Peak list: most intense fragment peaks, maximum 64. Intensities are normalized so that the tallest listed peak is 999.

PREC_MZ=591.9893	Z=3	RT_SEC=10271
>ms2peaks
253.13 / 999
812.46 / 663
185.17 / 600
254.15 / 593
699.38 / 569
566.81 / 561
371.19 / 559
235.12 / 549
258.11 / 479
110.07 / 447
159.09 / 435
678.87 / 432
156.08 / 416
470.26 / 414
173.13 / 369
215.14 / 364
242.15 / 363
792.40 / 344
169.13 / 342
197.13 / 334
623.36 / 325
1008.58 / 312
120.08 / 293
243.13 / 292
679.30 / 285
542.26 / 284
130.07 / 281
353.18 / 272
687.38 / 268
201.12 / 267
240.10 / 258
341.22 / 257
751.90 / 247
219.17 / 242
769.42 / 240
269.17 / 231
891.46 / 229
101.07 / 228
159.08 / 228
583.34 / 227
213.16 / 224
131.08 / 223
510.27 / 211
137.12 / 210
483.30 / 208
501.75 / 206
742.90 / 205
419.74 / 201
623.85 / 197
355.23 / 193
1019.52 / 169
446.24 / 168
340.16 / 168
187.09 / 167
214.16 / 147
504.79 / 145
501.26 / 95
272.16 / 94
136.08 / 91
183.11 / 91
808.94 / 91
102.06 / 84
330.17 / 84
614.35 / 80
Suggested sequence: ASLEQLLQVLHSTTPH (99%)
Molecular formula: C78H128N22O25
Precursor error: +2.2 ppm
Explained intensity: 49%
Cleavages seen: 12 of 15
Neutral mass: 1772.946 Da
Residues whose order the peaks leave open: A1-S2, S12-T14
Fragment assignments: y2 (253.13), b3-H2O (254.15), y10++ (566.81), internal LEQ (371.19), y2-H2O (235.12), imm H (110.07), y12-NH3++ (678.87), y1 (156.08), y7 (792.40), y11++ (623.36), y5 (542.26), internal LEQ-H2O (353.18), y12++ (687.38), internal LQV (341.22), y13++ (751.90), y8 (891.46), imm Q (101.07), b2 (159.08), a2 (131.08), y9++ (510.27), y9-NH3++ (501.75), y13-H2O++ (742.90), internal QLL (355.23), y9 (1019.52), y8++ (446.24), y6++ (340.16), y9-H2O++ (501.26), b3 (272.16), imm E (102.06), internal SLE (330.17), y11-H2O++ (614.35)

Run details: organism=Homo sapiens. Experimental condition: material: formalin-fixed paraffin-embedded tumor tissue; clinical group: diffuse large B-cell lymphoma; mixed: patient tumor and super-SILAC cell line standard; extract: tryptic peptides, strong anion exchange fractionation. Note that fragmentation was by HCD.